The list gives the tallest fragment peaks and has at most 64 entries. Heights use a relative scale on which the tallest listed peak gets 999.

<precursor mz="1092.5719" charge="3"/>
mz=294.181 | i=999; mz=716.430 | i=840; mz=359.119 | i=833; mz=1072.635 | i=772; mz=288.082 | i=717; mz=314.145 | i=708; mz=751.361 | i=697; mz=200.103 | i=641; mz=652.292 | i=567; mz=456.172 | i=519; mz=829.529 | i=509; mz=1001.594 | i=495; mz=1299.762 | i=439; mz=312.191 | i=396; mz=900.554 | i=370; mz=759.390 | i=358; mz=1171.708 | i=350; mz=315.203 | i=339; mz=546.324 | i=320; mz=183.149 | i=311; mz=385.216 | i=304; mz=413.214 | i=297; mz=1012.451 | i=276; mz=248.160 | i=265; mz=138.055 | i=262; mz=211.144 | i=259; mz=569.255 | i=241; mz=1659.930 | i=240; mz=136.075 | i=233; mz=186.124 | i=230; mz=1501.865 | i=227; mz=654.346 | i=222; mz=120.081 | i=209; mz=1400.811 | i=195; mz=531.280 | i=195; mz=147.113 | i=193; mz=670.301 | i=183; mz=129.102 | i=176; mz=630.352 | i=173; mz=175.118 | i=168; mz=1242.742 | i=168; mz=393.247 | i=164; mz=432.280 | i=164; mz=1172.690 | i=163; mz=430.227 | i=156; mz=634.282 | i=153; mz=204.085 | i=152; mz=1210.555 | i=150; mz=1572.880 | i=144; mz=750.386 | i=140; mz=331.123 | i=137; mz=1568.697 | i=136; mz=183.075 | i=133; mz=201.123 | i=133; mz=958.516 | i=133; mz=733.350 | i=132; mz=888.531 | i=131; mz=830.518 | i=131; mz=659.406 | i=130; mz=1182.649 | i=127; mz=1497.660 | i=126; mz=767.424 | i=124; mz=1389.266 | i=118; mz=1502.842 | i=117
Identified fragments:
- 147.113: y1 +K
- 248.160: y2 +T
- 432.280: y4 +AL
- 546.324: y5 +N
- 659.406: y6 +L
- 716.430: y7 +G
- 900.554: y9 +AL
- 1001.594: y10 +T
- 1072.635: y11 +A
- 1171.708: y12 +V
- 1242.742: y13 +A
- 1299.762: y14 +G
- 1400.811: y15 +T
- 1501.865: y16 +T
- 1572.880: y17 +A
- 1659.930: y18 +S
- 288.082: b3 +[Formyl]-SGD
- 359.119: b4 +A
- 456.172: b5 +P
- 569.255: b6 +L
- 670.301: b7 +T
- 1012.451: b10 +VNE
- 129.102: y1-H2O
- 652.292: b7-H2O
- 751.361: b8-H2O
- 331.123: a4
- 183.149: internal PL-CO
- 201.123: internal TV
- 211.144: internal PL
- 294.181: internal PLT-H2O
- 312.191: internal PLT
- 654.346: internal PLTVNE
- 136.075: immonium Y
Candidate: [Formyl]-SGDAPLTVNELGTAYVSATTGAVATALGLNALTK
Certainty: 0.85
Runners-up: another sequence or form (0.15)
Chemical formula: C142H235N37O51
Precursor mass error: +0.2 ppm

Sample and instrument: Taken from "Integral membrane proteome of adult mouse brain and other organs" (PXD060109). Sample from Mus musculus. Sample conditions: genotype: wild type; material: lung; extract: integral membrane fraction (carbonate-extracted); time: adult. The proteins underwent trypsin digestion.